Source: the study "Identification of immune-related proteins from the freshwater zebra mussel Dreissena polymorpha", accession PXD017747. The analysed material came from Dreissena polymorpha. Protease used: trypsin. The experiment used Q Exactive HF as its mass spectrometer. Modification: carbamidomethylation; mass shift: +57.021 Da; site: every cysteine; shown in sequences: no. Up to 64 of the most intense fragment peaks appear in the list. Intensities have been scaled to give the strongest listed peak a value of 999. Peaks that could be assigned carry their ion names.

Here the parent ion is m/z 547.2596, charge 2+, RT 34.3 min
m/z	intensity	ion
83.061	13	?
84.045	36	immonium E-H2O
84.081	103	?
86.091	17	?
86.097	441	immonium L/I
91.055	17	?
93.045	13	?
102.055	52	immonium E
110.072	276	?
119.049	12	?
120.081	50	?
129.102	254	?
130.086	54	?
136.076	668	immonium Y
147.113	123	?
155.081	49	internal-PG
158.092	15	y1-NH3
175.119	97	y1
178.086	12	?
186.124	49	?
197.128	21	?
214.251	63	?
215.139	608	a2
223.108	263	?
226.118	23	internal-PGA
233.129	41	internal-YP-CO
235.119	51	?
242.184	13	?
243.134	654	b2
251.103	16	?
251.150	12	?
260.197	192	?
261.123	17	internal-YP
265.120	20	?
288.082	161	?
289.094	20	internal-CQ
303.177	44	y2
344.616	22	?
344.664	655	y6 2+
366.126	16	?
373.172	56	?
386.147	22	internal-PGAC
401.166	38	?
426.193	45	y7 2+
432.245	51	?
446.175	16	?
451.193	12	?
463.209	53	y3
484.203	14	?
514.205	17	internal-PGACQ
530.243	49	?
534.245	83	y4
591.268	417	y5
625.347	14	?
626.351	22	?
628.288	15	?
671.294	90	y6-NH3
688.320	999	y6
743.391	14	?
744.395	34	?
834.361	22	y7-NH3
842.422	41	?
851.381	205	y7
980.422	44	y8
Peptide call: LEYPGACQR - confident
Modified residues: only the fixed ones
Molecular formula: C46H72N14O15S
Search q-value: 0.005